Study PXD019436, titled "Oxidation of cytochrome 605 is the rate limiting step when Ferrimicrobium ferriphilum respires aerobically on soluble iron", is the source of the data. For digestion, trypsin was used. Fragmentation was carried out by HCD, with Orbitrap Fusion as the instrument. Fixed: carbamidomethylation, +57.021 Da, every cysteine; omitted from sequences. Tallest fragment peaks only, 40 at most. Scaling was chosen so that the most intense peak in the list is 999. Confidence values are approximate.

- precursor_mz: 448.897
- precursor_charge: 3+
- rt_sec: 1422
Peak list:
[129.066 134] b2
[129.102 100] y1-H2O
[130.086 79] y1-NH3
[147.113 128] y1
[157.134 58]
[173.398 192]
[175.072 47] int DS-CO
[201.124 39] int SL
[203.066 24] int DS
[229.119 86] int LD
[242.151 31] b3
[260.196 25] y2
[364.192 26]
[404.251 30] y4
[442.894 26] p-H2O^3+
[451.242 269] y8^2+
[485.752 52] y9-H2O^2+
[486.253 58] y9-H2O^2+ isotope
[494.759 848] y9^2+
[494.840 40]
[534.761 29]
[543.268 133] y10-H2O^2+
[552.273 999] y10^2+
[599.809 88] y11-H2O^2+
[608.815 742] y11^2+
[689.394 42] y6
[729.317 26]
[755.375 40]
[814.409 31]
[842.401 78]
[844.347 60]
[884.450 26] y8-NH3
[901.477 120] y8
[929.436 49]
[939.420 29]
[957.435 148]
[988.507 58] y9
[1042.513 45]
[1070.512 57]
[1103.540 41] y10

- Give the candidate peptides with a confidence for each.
  GALDSPDREGSLK
Chance of being right: 99%